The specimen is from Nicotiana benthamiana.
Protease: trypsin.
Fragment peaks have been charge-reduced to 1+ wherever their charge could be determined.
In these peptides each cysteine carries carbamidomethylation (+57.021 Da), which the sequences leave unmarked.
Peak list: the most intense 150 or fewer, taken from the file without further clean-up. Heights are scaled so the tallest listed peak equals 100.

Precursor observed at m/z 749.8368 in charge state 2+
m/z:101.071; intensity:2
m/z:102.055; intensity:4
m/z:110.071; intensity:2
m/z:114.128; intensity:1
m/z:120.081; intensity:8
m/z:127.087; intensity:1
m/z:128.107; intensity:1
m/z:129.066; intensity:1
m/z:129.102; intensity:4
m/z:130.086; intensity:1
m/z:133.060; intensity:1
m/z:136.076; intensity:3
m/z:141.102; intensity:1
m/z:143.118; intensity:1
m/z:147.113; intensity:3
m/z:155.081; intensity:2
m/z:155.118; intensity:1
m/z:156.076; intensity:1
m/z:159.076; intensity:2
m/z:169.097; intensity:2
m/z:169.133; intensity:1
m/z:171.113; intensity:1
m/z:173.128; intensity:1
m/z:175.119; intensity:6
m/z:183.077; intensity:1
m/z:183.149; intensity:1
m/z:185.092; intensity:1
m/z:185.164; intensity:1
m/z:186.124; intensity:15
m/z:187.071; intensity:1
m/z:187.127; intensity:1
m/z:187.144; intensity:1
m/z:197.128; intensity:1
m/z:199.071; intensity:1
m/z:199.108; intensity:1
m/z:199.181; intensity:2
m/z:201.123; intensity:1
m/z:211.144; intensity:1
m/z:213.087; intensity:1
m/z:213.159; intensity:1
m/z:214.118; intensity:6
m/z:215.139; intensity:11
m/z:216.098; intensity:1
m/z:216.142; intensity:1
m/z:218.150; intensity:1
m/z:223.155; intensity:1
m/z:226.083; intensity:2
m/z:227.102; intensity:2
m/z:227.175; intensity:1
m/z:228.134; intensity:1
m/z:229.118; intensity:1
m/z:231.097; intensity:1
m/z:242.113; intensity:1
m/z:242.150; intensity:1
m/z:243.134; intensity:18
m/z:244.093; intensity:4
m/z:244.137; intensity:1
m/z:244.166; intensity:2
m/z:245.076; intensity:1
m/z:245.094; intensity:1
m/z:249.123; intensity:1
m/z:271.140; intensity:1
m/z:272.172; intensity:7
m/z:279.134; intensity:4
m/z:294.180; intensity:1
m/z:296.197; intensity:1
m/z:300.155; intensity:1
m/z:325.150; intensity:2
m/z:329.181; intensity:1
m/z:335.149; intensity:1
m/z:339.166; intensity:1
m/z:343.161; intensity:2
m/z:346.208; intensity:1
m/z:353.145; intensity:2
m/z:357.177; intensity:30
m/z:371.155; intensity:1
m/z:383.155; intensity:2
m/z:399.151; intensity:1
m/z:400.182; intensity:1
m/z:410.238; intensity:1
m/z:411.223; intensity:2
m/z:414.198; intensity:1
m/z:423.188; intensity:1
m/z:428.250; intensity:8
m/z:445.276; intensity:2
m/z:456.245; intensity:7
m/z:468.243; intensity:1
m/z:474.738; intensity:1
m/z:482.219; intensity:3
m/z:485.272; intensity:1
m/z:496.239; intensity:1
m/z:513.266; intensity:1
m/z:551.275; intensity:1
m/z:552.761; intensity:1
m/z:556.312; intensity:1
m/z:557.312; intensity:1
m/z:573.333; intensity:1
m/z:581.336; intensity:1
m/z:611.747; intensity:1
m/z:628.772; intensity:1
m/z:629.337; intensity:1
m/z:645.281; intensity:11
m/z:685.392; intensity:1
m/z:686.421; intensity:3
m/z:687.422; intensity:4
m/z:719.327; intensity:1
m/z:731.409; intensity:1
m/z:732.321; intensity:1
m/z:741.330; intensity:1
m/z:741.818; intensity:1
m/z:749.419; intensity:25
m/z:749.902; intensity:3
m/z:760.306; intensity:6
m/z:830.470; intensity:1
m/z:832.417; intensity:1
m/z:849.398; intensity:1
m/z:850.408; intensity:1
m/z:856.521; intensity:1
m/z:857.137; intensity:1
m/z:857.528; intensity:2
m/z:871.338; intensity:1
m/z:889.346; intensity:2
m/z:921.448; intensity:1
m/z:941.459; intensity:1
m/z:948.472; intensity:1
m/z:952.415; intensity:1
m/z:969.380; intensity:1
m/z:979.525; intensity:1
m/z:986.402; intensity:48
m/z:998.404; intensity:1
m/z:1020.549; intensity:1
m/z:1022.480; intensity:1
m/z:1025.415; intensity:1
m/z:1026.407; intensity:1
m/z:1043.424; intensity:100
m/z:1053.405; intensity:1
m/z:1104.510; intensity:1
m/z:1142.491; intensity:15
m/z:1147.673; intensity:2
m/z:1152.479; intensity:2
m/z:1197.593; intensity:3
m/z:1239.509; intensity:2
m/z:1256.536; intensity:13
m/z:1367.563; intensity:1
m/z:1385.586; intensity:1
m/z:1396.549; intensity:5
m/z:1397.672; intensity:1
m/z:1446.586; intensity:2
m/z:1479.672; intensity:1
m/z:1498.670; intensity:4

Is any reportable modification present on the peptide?
None.

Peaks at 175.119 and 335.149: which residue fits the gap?
That is a gap of 160.030, so it matches cysteine (C) with carbamidomethylation (residue mass 160.031).

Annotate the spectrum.
102.055 -> imm E; 120.081 -> imm F; 127.087 -> internal GP-CO; 136.076 -> imm Y; 155.081 -> internal GP; 175.119 -> y(1); 186.124 -> internal NV-CO; 187.127 -> internal NV-CO iso1; 199.108 -> internal PE-CO; 214.118 -> internal NV; 215.139 -> a(2); 216.098 -> internal EN-CO; 216.142 -> a(2) iso1; 226.083 -> internal EN-H2O; 227.102 -> internal PE; 243.134 -> b(2); 244.093 -> internal EN; 244.137 -> b(2) iso1; 245.076 -> internal ED; 271.140 -> internal NVG; 325.150 -> internal ENV-H2O; 329.181 -> a(3); 335.149 -> y(2); 339.166 -> b(3)-H2O; 343.161 -> internal ENV; 357.177 -> b(3); 399.151 -> internal GPED; 400.182 -> internal ENVG; 428.250 -> a(4); 456.245 -> b(4); 482.219 -> y(3); 485.272 -> a(5); 496.239 -> b(5)-NH3; 513.266 -> b(5); 628.772 -> y(10)++; 645.281 -> y(4); 760.306 -> y(5); 871.338 -> y(6)-H2O; 889.346 -> y(6); 969.380 -> y(7)-NH3; 986.402 -> y(7); 1025.415 -> y(8)-H2O; 1026.407 -> y(8)-NH3; 1043.424 -> y(8); 1142.491 -> y(9); 1239.509 -> y(10)-NH3; 1256.536 -> y(10); 1367.563 -> y(11)-H2O; 1385.586 -> y(11); 1498.670 -> prec

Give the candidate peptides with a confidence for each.
LENVGPEDYFCR
Certainty: secure, 99%

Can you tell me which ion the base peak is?
The identity of the m/z 1043.424 peak is y(8): the last 8 residues (GPEDYFCR), charge 1+.

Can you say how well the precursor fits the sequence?
+2.1 ppm, based on a calculated m/z of 749.8352.

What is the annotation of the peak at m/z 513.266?
The ion b(5) gives the peak at m/z 513.266; it corresponds to the first 5 residues (LENVG), charge 1+.